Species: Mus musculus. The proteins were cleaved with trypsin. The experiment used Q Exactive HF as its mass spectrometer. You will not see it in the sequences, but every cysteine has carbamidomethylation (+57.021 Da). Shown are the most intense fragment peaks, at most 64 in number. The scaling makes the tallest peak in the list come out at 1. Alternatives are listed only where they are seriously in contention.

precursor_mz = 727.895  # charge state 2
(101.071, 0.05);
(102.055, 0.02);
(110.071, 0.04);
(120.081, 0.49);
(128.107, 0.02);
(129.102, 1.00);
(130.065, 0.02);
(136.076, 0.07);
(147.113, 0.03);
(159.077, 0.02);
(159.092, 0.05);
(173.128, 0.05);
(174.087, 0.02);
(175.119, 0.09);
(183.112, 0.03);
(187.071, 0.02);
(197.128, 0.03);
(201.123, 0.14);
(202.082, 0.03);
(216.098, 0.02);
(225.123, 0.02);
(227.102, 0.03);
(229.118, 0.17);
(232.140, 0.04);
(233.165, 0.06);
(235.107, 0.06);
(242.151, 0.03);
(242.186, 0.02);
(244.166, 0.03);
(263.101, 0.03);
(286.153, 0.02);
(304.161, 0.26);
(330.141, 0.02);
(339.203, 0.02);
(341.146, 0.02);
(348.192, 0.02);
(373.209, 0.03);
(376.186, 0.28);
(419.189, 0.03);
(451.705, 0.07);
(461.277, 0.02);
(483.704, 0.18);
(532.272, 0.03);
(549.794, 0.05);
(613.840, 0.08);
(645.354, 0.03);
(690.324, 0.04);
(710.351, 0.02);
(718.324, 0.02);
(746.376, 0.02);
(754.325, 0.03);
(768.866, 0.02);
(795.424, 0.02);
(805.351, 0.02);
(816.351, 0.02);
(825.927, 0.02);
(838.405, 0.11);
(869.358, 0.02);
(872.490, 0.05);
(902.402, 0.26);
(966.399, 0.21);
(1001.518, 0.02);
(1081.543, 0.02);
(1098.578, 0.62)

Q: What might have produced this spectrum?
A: DLKPENLLLDER
Probability: 0.98

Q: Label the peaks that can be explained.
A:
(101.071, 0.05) ?;
(102.055, 0.02) imm. E;
(110.071, 0.04) ?;
(120.081, 0.49) ?;
(128.107, 0.02) ?;
(129.102, 1.00) ?;
(130.065, 0.02) ?;
(136.076, 0.07) ?;
(147.113, 0.03) ?;
(159.077, 0.02) ?;
(159.092, 0.05) ?;
(173.128, 0.05) ?;
(174.087, 0.02) ?;
(175.119, 0.09) y1;
(183.112, 0.03) ?;
(187.071, 0.02) ?;
(197.128, 0.03) ?;
(201.123, 0.14) a2;
(202.082, 0.03) ?;
(216.098, 0.02) ?;
(225.123, 0.02) ?;
(227.102, 0.03) ?;
(229.118, 0.17) b2;
(232.140, 0.04) ?;
(233.165, 0.06) ?;
(235.107, 0.06) ?;
(242.151, 0.03) ?;
(242.186, 0.02) ?;
(244.166, 0.03) ?;
(263.101, 0.03) ?;
(286.153, 0.02) y2-18;
(304.161, 0.26) y2;
(330.141, 0.02) ?;
(339.203, 0.02) b3-18;
(341.146, 0.02) int(PEN);
(348.192, 0.02) ?;
(373.209, 0.03) ?;
(376.186, 0.28) ?;
(419.189, 0.03) y3;
(451.705, 0.07) ?;
(461.277, 0.02) ?;
(483.704, 0.18) ?;
(532.272, 0.03) y4;
(549.794, 0.05) y9^2;
(613.840, 0.08) y10^2;
(645.354, 0.03) y5;
(690.324, 0.04) ?;
(710.351, 0.02) ?;
(718.324, 0.02) ?;
(746.376, 0.02) ?;
(754.325, 0.03) ?;
(768.866, 0.02) ?;
(795.424, 0.02) ?;
(805.351, 0.02) ?;
(816.351, 0.02) ?;
(825.927, 0.02) ?;
(838.405, 0.11) ?;
(869.358, 0.02) ?;
(872.490, 0.05) y7;
(902.402, 0.26) ?;
(966.399, 0.21) ?;
(1001.518, 0.02) y8;
(1081.543, 0.02) y9-17;
(1098.578, 0.62) y9

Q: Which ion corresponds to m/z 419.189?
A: mz=419.189; ion=y3; description=the last 3 residues (DER), charge 1+